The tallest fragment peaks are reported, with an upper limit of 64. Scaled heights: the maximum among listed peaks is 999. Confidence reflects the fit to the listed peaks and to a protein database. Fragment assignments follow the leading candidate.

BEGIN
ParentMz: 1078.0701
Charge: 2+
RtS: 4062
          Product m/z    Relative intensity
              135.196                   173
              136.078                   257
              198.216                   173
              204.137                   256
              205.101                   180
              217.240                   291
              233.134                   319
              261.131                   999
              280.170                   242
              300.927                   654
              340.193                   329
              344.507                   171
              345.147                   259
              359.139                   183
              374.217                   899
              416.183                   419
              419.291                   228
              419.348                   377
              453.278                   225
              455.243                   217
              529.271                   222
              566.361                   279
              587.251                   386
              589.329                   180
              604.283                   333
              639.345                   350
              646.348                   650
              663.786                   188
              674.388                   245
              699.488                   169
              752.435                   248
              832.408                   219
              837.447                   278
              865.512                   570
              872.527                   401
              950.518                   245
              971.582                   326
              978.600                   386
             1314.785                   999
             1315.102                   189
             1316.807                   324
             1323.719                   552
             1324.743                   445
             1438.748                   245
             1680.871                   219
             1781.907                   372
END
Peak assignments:
ion	m/z
imm Y	136.078
y2+	204.137
a2+	233.134
b2+	261.131
b3+	374.217
y6+	674.388
y15-NH3++	832.408
y7+	837.447
y8+	950.518
y11+	1323.719
y12+	1438.748
y15+	1680.871
y16+	1781.907
Putative peptide: M[+15.9949]LITNGADPYILYDLLEGK
Certainty: 90%
Competing matches: none close
Modifications: oxidation on M1; Elemental formula: C98H155N21O31S; Theoretical neutral mass: 2154.0919 Da; Matched intensity: 32%; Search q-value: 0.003; Protein match: Glutamate 5-kinase (proB, A0A1D2KX62); Species: Brochothrix thermosphacta

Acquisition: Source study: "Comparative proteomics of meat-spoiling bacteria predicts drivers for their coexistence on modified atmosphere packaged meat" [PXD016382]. Sample details: material: bacterial cells; medium: meat simulation medium; time: exponential growth phase. Digestion of the proteins employed trypsin. Fragmentation by HCD; spectra measured on Q Exactive HF-X.